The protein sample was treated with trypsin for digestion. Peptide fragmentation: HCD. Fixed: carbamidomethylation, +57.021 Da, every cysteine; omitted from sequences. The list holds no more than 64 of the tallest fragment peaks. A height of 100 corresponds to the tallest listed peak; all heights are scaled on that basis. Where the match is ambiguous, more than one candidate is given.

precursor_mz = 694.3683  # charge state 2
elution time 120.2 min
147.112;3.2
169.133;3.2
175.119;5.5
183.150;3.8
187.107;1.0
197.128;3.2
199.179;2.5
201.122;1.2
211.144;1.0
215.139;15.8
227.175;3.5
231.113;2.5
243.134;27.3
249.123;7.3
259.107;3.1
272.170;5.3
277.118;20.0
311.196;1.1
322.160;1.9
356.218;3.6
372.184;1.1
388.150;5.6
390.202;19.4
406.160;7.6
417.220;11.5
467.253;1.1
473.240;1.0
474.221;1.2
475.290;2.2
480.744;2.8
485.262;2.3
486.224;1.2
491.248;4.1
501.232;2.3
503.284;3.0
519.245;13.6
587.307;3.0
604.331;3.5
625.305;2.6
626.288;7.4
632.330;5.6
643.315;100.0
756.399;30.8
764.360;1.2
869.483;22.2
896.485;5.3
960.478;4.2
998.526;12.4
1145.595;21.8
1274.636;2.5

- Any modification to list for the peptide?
  The answer is no.

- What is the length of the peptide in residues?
  The peptide is 12 residues long.

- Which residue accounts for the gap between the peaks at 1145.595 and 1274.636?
  The separation is 129.041, consistent with glutamate (E) at residue mass 129.043.

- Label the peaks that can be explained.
  y1 +R 175.119
y4 +GAN 417.220
y6 +PE 643.315
y6 2+ 322.160
y7 +L 756.399
y8 +L 869.483
y9 +E 998.526
y10 +F 1145.595
y11 +E 1274.636
b2 +IE 243.134
b3 +F 390.202
b4 +E 519.245
b5 +L 632.330
y6-H2O 625.305
y6-NH3 626.288
y9-NH3 2+ 491.248
b4-H2O 501.232
a2 215.139
a5 604.331
internal LP-CO 183.150
internal LL-CO 199.179
internal LP 211.144
internal LL 227.175
internal EF-CO 249.123
internal EF-H2O 259.107
internal EF 277.118
internal ELL 356.218
internal EFE-H2O 388.150
internal EFE 406.160
internal FELL 503.284

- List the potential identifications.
  IEFELLPEGANR
Estimated probability: 0.90
Competing matches: none

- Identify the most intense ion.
  Ion: y6. m/z: 643.315. Corresponds to the last 6 residues (PEGANR), charge 1+.